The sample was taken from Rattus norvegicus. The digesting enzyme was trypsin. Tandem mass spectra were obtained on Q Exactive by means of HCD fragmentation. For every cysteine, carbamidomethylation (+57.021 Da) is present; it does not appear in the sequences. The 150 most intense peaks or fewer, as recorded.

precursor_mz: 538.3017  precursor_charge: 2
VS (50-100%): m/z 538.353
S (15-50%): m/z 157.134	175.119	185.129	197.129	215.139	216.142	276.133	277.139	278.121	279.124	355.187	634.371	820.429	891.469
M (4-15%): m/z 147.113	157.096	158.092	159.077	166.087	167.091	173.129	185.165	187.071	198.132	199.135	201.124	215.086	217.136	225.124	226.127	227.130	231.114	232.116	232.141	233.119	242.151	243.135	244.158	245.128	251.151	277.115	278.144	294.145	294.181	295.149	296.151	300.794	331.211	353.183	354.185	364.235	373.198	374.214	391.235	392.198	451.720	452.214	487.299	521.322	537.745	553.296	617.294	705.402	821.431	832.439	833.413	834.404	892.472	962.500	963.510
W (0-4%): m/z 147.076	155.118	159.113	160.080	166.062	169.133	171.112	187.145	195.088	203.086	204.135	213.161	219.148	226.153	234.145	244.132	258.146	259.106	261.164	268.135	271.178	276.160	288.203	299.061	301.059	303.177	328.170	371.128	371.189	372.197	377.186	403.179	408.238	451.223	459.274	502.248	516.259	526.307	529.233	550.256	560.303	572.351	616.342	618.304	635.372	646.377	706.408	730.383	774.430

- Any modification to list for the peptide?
  Yes, it has deamidation on N4.

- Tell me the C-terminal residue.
  R (arginine).

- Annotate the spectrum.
  175.119: y1 +R | 303.177: y2 +Q | 374.214: y3 +A | 487.299: y4 +L | 634.371: y5 +F | 705.402: y6 +A | 820.429: y7 +N[+0.9840] | 891.469: y8 +A | 962.500: y9 +A | 185.129: b2 +LA | 371.189: b4 +AN[+0.9840] | 158.092: y1-NH3 | 353.183: b4-H2O | 157.134: a2 | 635.372: y5 M+1 | 706.408: y6 M+1 | 821.431: y7 M+1 | 892.472: y8 M+1 | 963.510: y9 M+1

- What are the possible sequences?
    LAAN[+0.9840]AFLAQR 99%

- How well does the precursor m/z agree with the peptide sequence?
  The calculated m/z is 538.2984, so the error is +6.2 ppm.

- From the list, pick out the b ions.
  b2 and b4.